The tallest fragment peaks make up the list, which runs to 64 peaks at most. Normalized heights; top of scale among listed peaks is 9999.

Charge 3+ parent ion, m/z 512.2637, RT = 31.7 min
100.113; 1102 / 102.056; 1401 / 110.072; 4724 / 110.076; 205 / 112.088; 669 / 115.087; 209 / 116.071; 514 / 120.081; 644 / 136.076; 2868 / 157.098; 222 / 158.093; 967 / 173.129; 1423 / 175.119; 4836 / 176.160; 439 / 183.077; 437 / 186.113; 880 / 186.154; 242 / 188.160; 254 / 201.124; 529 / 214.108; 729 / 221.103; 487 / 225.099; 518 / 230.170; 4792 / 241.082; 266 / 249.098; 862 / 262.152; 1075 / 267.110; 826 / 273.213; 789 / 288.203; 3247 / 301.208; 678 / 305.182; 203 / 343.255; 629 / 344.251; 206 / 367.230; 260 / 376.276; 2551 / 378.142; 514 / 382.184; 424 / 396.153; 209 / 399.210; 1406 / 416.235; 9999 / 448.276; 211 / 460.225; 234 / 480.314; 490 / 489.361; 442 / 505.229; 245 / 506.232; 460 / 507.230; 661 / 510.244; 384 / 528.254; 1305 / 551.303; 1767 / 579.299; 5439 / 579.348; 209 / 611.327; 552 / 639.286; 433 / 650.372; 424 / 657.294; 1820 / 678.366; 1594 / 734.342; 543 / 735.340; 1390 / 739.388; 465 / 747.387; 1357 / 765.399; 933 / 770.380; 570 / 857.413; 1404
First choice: (+229.16)-ADYVSLEEHSR [0.99]
Formula: C63[13C]4H104N17[15N]O23
Share of listed intensity explained: 74%
Cleavages seen: 10 of 10
Ion assignments:
E immonium: 102.056
H immonium: 110.072
R-NH3 immonium: 112.088
Y immonium: 136.076
y1-NH3: 158.093
SL-CO internal: 173.129
y1: 175.119
SL internal: 201.124
HS internal: 225.099
intact tag: 230.170
EH-H2O internal: 249.098
y2: 262.152
EH internal: 267.110
a1: 273.213
b1: 301.208
EEH-H2O internal: 378.142
y3-NH3: 382.184
EEH internal: 396.153
y3: 399.210
b2: 416.235
y4-H2O: 510.244
y4: 528.254
a3: 551.303
b3: 579.299
y5-H2O: 639.286
a4: 650.372
y5: 657.294
b4: 678.366
b5-H2O: 747.387
b5: 765.399
y6: 770.380
y7: 857.413

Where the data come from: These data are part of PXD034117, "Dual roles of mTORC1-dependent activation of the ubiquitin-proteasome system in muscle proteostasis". The sample originates from Mus musculus. Conditions of this sample: material: skeletal muscle. Protease for the digest: trypsin. Instrument: Q Exactive HF.